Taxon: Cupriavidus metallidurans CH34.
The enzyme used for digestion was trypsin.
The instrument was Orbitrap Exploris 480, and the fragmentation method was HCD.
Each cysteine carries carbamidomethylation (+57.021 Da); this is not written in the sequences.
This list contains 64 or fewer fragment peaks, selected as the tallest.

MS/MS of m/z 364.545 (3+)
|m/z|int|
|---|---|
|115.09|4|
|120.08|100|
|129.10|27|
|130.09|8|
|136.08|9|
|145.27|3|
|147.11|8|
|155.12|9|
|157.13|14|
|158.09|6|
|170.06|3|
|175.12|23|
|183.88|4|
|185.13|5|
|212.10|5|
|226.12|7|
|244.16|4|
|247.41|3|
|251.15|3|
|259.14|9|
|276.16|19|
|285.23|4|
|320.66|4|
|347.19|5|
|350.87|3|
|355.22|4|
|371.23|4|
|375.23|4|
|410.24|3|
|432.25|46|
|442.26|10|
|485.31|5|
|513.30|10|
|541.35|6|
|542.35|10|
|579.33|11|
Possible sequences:
#1 KIEAAFGVTR - 99%
Chemical formula: C49H82N14O14
Intensity explained: 61%
Source protein: Transcriptional regulator, IclR family (Rmet_4732, Q1LE32)
Location: 265-274
Measured neutral mass: 1090.613 Da
Residues the ladder does not order: K1-E3
Interpreted peaks:
175.12  y1
276.16  y2
375.23  y3
432.25  y4
579.33  y5
371.23  b3
442.26  b4
513.30  b5
158.09  y1-NH3
259.14  y2-NH3
485.31  a5
120.08  imm. F